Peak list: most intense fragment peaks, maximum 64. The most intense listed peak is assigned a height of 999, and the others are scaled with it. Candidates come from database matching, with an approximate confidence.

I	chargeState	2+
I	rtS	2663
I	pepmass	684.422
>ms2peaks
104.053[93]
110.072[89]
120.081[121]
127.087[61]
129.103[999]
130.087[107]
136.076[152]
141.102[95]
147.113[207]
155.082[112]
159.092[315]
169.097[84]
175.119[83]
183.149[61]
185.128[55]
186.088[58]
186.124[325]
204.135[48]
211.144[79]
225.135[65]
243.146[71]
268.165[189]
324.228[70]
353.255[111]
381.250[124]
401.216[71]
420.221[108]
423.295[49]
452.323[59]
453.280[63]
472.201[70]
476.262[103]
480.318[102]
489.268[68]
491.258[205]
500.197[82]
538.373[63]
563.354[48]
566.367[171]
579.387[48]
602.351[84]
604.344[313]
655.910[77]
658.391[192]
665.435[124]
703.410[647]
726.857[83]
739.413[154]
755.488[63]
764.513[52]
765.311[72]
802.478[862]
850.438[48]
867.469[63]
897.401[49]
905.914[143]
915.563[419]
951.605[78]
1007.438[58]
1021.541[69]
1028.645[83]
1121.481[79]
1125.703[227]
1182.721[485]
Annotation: 175.119 -> y1, 420.221 -> y4, 491.258 -> y5, 604.344 -> y6, 703.410 -> y7, 802.478 -> y8, 915.563 -> y9, 1028.645 -> y10, 1125.703 -> y11, 563.354 -> y11++, 1182.721 -> y12, 655.910 -> y13++, 186.124 -> b2, 243.146 -> b3, 453.280 -> b5, 566.367 -> b6, 665.435 -> b7, 169.097 -> b2-NH3, 225.135 -> b3-H2O, 538.373 -> a6, 127.087 -> int(GP-CO), 155.082 -> int(GP), 183.149 -> int(PL-CO), 185.128 -> int(IA), 211.144 -> int(PL), 268.165 -> int(GPL), 324.228 -> int(PLL), 381.250 -> int(GPLL), 423.295 -> int(PLLV)
Plausible peptides:
  GKGPLLVVIASTGR | very high, 99%
Modified residues: none; Theoretical neutral mass: 1366.8296 Da; Intensity explained: 55%; Bonds covered: 11 of 13; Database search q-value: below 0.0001; Protein: Photorhabdus luminescens subsp. laumondii TTO1 complete genome segment 8/17 (plu2160, Q7N500); Position in protein: 44-57; Species: Photorhabdus laumondii; Precursor neutral mass: 1366.829 Da

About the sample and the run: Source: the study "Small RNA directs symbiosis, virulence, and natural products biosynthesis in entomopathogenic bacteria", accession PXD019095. In terms of species, the sample is from Photorhabdus laumondii. Digestion protease: trypsin. The instrument used was Q Exactive.